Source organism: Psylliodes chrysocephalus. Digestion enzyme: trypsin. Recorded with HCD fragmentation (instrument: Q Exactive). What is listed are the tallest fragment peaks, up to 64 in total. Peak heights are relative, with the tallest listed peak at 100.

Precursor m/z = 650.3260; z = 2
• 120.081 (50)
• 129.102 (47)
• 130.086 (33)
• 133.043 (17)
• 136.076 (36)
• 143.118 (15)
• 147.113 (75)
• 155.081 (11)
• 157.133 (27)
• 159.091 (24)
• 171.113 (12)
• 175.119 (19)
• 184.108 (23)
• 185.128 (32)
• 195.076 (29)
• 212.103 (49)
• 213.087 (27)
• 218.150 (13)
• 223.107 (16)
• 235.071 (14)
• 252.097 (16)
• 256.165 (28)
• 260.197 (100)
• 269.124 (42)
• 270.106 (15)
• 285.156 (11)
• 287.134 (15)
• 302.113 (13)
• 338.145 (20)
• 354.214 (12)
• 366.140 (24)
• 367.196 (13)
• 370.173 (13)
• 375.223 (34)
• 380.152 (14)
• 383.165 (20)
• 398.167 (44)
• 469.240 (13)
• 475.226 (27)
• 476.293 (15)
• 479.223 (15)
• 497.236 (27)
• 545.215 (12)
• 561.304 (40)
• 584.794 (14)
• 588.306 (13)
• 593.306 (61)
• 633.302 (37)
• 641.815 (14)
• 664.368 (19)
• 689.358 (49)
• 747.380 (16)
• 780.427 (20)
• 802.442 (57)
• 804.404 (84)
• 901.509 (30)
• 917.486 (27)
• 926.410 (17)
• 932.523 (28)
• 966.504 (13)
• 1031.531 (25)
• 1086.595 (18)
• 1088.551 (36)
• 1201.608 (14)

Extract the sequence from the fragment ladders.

Since the precursor at m/z 650.3260 has charge 2+, its neutral mass is 1298.637 Da.

y ladder (C-terminus first), start = water + proton (19.018):
y1 147.113: +128.095 = K
y2 260.197: +113.084 = L/I
y3 375.223: +115.026 = D
y4 561.304: +186.081 = W
y5 747.380: +186.076 = W
y6 804.404: +57.024 = G
y7 917.486: +113.082 = L/I
y8 1031.531: +114.045 = N
y9 1088.551: +57.020 = G
End of the y ladder to MH+: 211.09 = a gap, perhaps N + P

The b ions, taken from the N-terminus, build up from a proton (1.007):
b2 212.103: +211.096 = a gap, perhaps N + P
b3 269.124: +57.021 = G
b4 383.165: +114.041 = N

These singly charged ions give only part of the sequence: <gap 211.096>GNLGWWDLK. Read L as L or I.

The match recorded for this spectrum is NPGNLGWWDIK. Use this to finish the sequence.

211.096 Da is NP, whose residues add up to 211.096.
Its calculated mass is 1298.641 Da, and the precursor gives 1298.637.

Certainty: 99%
Assignments: 260.197: y_2 | 804.404: y_6 | 147.113: y_1 | 593.306: y_10^2 | 212.103: b_2 | 129.102: y_1-H2O | 269.124: b_3 | 561.304: y_4 | 1088.551: y_9 | 375.223: y_3 | 130.086: y_1-NH3 | 195.076: b_2-NH3 | 917.486: y_7 | 1031.531: y_8 | 366.140: b_4-NH3 | 159.091: immonium W | 184.108: a_2 | 383.165: b_4 | 252.097: b_3-NH3 | 747.380: y_5 | 143.118: int(LG-CO) | 479.223: b_5-NH3 | 641.815: precursor-NH3^2 | 584.794: y_10-NH3^2 | 302.113: int(WD) | 545.215: int(GWWD) | 171.113: int(LG) | 155.081: int(PG) | 285.156: int(GNL)